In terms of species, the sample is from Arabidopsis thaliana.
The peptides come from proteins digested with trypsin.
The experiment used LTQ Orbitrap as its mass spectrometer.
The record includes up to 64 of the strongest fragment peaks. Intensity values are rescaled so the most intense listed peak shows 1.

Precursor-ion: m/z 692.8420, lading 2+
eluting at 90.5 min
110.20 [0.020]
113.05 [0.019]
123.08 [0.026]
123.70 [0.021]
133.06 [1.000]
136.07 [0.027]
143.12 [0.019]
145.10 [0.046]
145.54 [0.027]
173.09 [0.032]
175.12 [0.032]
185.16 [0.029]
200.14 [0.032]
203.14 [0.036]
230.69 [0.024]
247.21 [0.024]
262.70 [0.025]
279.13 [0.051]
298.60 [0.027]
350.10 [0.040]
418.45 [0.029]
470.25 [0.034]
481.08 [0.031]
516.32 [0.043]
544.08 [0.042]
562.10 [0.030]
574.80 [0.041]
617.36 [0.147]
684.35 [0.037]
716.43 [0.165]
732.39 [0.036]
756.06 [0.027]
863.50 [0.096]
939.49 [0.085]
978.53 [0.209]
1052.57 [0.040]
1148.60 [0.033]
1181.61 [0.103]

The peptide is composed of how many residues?
A total of 12 residues.

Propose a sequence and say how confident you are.
TASM[+15.9949]DFVTELVR (prob. 99%)

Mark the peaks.
y1 = 175.12, y4 = 516.32, y5 = 617.36, y6 = 716.43, y7 = 863.50, y8 = 978.53, b2 = 173.09, y10-CH4SO = 1148.60, a2 = 145.10, int(SM[+15.9949]D) = 350.10